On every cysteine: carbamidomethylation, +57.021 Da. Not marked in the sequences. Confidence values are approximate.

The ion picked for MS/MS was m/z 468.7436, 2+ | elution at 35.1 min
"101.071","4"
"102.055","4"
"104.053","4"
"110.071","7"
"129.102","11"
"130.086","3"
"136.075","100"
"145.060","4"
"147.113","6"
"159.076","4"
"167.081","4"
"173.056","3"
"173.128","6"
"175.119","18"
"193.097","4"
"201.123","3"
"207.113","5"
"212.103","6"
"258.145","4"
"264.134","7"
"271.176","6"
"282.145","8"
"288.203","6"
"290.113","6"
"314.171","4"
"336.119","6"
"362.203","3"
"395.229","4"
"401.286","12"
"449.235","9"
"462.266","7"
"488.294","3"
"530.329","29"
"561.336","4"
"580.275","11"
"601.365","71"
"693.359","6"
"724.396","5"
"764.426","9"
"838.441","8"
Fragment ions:
- 175.119: y1
- 288.203: y2
- 401.286: y3
- 530.329: y4
- 601.365: y5
- 764.426: y6
- 173.056: b2
- 336.119: b3
- 271.176: y2-NH3
- 145.060: a2
- 314.171: int(AQ[Deamidated]I)
- 136.075: imm. Y
Best hit: DGYAQ[Deamidated]ILR - firm
Modifications: deamidation on Q5; Theoretical neutral mass: 935.4712 Da; Matched intensity: 63%; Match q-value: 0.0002; Protein: Aconitate hydratase, mitochondrial (ACO2, Q99798); Position in protein: 430-437; Precursor neutral mass: 935.473 Da; Order not fixed by the main ion series: D1-G2

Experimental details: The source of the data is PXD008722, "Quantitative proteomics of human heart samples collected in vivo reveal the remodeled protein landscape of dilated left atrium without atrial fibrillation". The sample was sourced from Homo sapiens. Sample conditions: material: right atrium biopsy; clinical group: mitral valve regurgitation; fraction: 10. Proteolysis was carried out with trypsin. Tandem mass spectra were obtained on Q Exactive by means of HCD fragmentation.